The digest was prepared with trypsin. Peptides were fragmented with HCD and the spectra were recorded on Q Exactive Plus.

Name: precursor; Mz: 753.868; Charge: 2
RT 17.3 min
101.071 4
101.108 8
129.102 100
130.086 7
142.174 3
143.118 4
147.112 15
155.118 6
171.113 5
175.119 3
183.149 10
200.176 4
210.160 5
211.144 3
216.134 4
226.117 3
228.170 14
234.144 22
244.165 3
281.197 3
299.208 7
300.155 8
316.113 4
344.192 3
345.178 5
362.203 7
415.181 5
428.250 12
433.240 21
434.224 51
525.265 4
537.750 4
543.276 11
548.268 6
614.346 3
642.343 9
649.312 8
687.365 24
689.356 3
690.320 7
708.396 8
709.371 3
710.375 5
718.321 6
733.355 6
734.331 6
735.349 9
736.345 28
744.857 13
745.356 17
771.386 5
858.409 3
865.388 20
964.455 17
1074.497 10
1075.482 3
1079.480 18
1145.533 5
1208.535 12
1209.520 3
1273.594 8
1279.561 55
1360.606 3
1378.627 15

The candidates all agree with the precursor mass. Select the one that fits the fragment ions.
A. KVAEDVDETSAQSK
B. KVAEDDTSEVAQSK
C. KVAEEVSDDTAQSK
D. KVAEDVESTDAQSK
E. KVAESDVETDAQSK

Select D (KVAEDVESTDAQSK). The number of matched b and y ions is 20 for A, 18 for B, 18 for C, 25 for D and 19 for E.

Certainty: almost certain, 99%
Annotation: y1-H2O (129.10), y12 (1279.56), y7 (736.35), y2 (234.14), y4 (433.24), y8 (865.39), y10 (1079.48), y9 (964.46), parent-NH3^2+ (745.36), y1 (147.11), y13 (1378.63), b2 (228.17), parent-H2O^2+ (744.86), y11 (1208.54), b4 (428.25), b5 (543.28), b10 (1074.50), b6 (642.34), a1 (101.11), b12 (1273.59), y6 (649.31), VAE internal (300.16), y3 (362.20), y1-NH3 (130.09), b3 (299.21), y5 (548.27), VA internal (171.11), VAED internal (415.18), b7 (771.39), y3-NH3 (345.18), b11 (1145.53), b2-H2O (210.16), VA-CO internal (143.12), AED internal (316.11), y2-H2O (216.13), a2 (200.18), imm Q (101.07), b10^2+ (537.75), b5-H2O (525.27), a6 (614.35), b2-NH3 (211.14), y3-H2O (344.19), b13 (1360.61), b8 (858.41), b3-H2O (281.20)